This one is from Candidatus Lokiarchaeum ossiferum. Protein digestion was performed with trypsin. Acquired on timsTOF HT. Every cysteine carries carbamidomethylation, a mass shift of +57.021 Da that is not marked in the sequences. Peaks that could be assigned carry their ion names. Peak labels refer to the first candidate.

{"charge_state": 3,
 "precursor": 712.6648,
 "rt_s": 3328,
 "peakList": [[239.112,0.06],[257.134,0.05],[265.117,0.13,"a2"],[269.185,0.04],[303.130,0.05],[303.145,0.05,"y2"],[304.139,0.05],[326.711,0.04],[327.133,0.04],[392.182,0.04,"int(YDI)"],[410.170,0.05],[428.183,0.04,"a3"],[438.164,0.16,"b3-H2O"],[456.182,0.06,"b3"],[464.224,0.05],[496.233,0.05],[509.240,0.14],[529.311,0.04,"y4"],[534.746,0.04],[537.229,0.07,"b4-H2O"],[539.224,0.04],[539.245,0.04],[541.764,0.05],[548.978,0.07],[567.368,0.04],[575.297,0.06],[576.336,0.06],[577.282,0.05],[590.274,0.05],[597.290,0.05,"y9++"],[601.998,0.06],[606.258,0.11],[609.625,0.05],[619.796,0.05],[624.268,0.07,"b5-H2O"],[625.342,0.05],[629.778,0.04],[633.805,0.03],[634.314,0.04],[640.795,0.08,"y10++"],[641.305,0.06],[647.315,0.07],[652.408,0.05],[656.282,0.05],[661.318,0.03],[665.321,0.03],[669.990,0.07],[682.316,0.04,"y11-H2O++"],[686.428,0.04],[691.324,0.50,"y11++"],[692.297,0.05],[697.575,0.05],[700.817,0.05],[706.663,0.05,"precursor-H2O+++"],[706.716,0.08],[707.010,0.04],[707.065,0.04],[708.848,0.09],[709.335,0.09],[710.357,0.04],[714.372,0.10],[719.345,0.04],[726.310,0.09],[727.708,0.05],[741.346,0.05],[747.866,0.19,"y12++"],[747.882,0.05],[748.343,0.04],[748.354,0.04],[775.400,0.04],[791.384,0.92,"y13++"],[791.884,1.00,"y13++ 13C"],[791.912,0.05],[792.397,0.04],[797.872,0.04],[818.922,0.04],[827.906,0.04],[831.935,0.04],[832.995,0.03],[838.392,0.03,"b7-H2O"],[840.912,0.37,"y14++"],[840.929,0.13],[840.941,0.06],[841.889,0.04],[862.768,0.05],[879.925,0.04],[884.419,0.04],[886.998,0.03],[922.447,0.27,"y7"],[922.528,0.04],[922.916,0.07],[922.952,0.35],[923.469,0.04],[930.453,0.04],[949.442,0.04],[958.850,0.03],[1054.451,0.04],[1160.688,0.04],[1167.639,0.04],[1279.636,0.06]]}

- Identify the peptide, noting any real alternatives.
  EYYVSITSDRDYDIIHF [confident]

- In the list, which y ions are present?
  y2, y4, y7, y9, y10, y11, y12, y13 and y14.

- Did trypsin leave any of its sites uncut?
  1 left uncut: after R10.

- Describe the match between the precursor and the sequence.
  The calculated value is m/z 712.6689, and the resulting error is -5.7 ppm.

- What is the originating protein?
  ATP citrate synthase (NEF87_000073, A0ABY6HKG4), residues 117 to 133.